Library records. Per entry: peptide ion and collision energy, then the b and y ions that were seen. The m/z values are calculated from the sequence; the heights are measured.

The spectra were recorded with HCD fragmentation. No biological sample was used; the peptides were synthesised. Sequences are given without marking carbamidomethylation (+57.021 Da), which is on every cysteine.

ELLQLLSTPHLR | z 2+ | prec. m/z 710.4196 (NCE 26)
<pre>
m/z 175.12, intensità 8 <y1>
m/z 243.13, intensità 32 <b2>
m/z 288.20, intensità 3 <y2>
m/z 356.22, intensità 16 <b3>
m/z 412.24, intensità 1 <y7 2+>
m/z 425.26, intensità 3 <y3>
m/z 468.78, intensità 3 <y8 2+>
m/z 484.28, intensità 26 <b4>
m/z 522.31, intensità 52 <y4>
m/z 532.81, intensità 14 <y9 2+>
m/z 589.36, intensità 27 <y10 2+>
m/z 597.36, intensità 32 <b5>
m/z 623.36, intensità 29 <y5>
m/z 623.36, intensità 29 <b11 2+>
m/z 645.90, intensità 2 <y11 2+>
m/z 797.48, intensità 3 <b7>
m/z 823.48, intensità 100 <y7>
m/z 898.52, intensità 2 <b8>
m/z 936.56, intensità 63 <y8>
m/z 1064.62, intensità 39 <y9>
m/z 1132.64, intensità 2 <b10>
m/z 1177.71, intensità 9 <y10>
m/z 1245.72, intensità 3 <b11>
</pre>

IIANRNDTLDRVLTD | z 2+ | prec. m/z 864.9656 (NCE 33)
<pre>
m/z 227.18, intensità 29 <b2>
m/z 235.09, intensità 25 <y2>
m/z 298.21, intensità 7 <b3>
m/z 348.18, intensità 6 <y3>
m/z 563.80, intensità 5 <b10 2+>
m/z 568.36, intensità 10 <b5>
m/z 603.35, intensità 100 <y5>
m/z 641.85, intensità 58 <b11 2+>
m/z 659.34, intensità 10 <y11 2+>
m/z 682.40, intensità 5 <b6>
m/z 691.38, intensità 12 <b12 2+>
m/z 716.36, intensità 6 <y12 2+>
m/z 718.37, intensità 11 <y6>
m/z 747.92, intensità 24 <b13 2+>
m/z 751.88, intensità 14 <y13 2+>
m/z 797.43, intensità 91 <b7>
m/z 798.45, intensità 80 <b14 2+>
m/z 808.42, intensità 7 <y14 2+>
m/z 831.46, intensità 8 <y7>
m/z 898.47, intensità 9 <b8>
m/z 932.50, intensità 72 <y8>
m/z 1011.56, intensità 12 <b9>
m/z 1047.53, intensità 9 <y9>
m/z 1126.59, intensità 80 <b10>
m/z 1161.57, intensità 20 <y10>
</pre>

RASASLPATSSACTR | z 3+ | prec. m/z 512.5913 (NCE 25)
<pre>
m/z 175.12, intensità 2 <y1>
m/z 237.13, intensità 1 <b5 2+>
m/z 254.12, intensità 1 <y4 2+>
m/z 276.17, intensità 1 <y2>
m/z 293.67, intensità 2 <b6 2+>
m/z 297.64, intensità 1 <y5 2+>
m/z 341.15, intensità 3 <y6 2+>
m/z 342.20, intensità 17 <b7 2+>
m/z 377.71, intensità 5 <b8 2+>
m/z 386.21, intensità 1 <b4>
m/z 391.68, intensità 4 <y7 2+>
m/z 428.24, intensità 7 <b9 2+>
m/z 436.20, intensità 8 <y3>
m/z 471.75, intensità 1 <b10 2+>
m/z 473.25, intensità 17 <b5>
m/z 475.72, intensità 44 <y9 2+>
m/z 507.23, intensità 14 <y4>
m/z 532.26, intensità 1 <y10 2+>
m/z 586.33, intensità 100 <b6>
m/z 594.27, intensità 25 <y5>
m/z 681.30, intensità 29 <y6>
m/z 754.42, intensità 19 <b8>
m/z 782.35, intensità 23 <y7>
m/z 853.38, intensità 10 <y8>
m/z 855.47, intensità 3 <b9>
m/z 942.50, intensità 1 <b10>
m/z 950.44, intensità 8 <y9>
</pre>

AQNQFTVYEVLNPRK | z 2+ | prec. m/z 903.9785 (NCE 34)
<pre>
m/z 147.11, intensità 40 <y1>
m/z 200.10, intensità 100 <b2>
m/z 314.15, intensità 33 <b3>
m/z 400.27, intensità 55 <y3>
m/z 442.20, intensità 34 <b4>
m/z 514.31, intensità 38 <y4>
m/z 589.27, intensità 14 <b5>
m/z 627.39, intensità 29 <y5>
m/z 726.46, intensità 30 <y6>
m/z 855.50, intensità 41 <y7>
m/z 1018.57, intensità 92 <y8>
m/z 1117.64, intensità 39 <y9>
m/z 1218.68, intensità 63 <y10>
m/z 1365.75, intensità 23 <y11>
</pre>

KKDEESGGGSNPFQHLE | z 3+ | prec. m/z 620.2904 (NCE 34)
<pre>
m/z 129.10, intensità 100 <b2 2+>
m/z 148.06, intensità 37 <y1>
m/z 257.20, intensità 5 <b2>
m/z 261.14, intensità 16 <y2>
m/z 315.66, intensità 1 <b5 2+>
m/z 337.17, intensità 2 <y5 2+>
m/z 359.17, intensità 2 <b6 2+>
m/z 372.22, intensità 5 <b3>
m/z 385.70, intensità 72 <y6 2+>
m/z 387.69, intensità 3 <b7 2+>
m/z 398.20, intensità 50 <y3>
m/z 416.20, intensità 2 <b8 2+>
m/z 442.72, intensità 3 <y7 2+>
m/z 444.71, intensità 5 <b9 2+>
m/z 488.22, intensità 6 <b10 2+>
m/z 501.27, intensità 4 <b4>
m/z 526.26, intensità 17 <y4>
m/z 545.24, intensità 14 <b11 2+>
m/z 630.31, intensità 11 <b5>
m/z 667.30, intensità 2 <b13 2+>
m/z 673.33, intensità 20 <y5>
m/z 717.34, intensità 9 <b6>
m/z 770.38, intensità 64 <y6>
m/z 774.36, intensità 6 <b7>
m/z 799.86, intensità 2 <b15 2+>
m/z 831.38, intensità 8 <b8>
m/z 884.43, intensità 4 <y7>
m/z 888.41, intensità 12 <b9>
m/z 975.44, intensità 12 <b10>
m/z 1089.48, intensità 12 <b11>
</pre>

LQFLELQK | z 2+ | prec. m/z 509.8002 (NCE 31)
<pre>
m/z 147.11, intensità 8 <y1>
m/z 242.15, intensità 59 <b2>
m/z 259.15, intensità 1 <y4 2+>
m/z 275.17, intensità 15 <y2>
m/z 315.69, intensità 2 <y5 2+>
m/z 388.26, intensità 22 <y3>
m/z 389.22, intensità 7 <b3>
m/z 453.26, intensità 1 <y7 2+>
m/z 502.30, intensità 1 <b4>
m/z 517.30, intensità 20 <y4>
m/z 630.38, intensità 24 <y5>
m/z 631.34, intensità 7 <b5>
m/z 744.43, intensità 1 <b6>
m/z 777.45, intensità 100 <y6>
m/z 905.51, intensità 8 <y7>
</pre>

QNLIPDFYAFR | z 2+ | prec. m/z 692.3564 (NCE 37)
<pre>
m/z 175.12, intensità 14 <y1>
m/z 243.11, intensità 47 <b2>
m/z 322.19, intensità 3 <y2>
m/z 356.19, intensità 40 <b3>
m/z 393.22, intensità 4 <y3>
m/z 458.22, intensità 2 <y7 2+>
m/z 469.28, intensità 1 <b4>
m/z 556.29, intensità 5 <y4>
m/z 703.36, intensità 56 <y5>
m/z 818.38, intensità 7 <y6>
m/z 915.44, intensità 100 <y7>
m/z 1028.52, intensità 12 <y8>
m/z 1141.60, intensità 8 <y9>
m/z 1255.65, intensità 2 <y10>
</pre>

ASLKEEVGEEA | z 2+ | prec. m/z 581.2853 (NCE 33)
<pre>
m/z 159.08, intensità 65 <b2>
m/z 219.10, intensità 68 <y2>
m/z 272.16, intensità 4 <b3>
m/z 329.67, intensità 2 <b6 2+>
m/z 348.14, intensità 6 <y3>
m/z 379.21, intensità 8 <b7 2+>
m/z 400.26, intensità 15 <b4>
m/z 405.16, intensità 10 <y4>
m/z 407.72, intensità 9 <b8 2+>
m/z 472.24, intensità 9 <b9 2+>
m/z 502.25, intensità 1 <y9 2+>
m/z 504.23, intensità 8 <y5>
m/z 529.30, intensità 30 <b5>
m/z 536.76, intensità 4 <b10 2+>
m/z 633.27, intensità 1 <y6>
m/z 658.34, intensità 72 <b6>
m/z 757.41, intensità 86 <b7>
m/z 814.43, intensità 69 <b8>
m/z 890.41, intensità 17 <y8>
m/z 943.47, intensità 100 <b9>
m/z 1003.49, intensità 11 <y9>
m/z 1072.52, intensità 8 <b10>
m/z 1090.53, intensità 3 <y10>
</pre>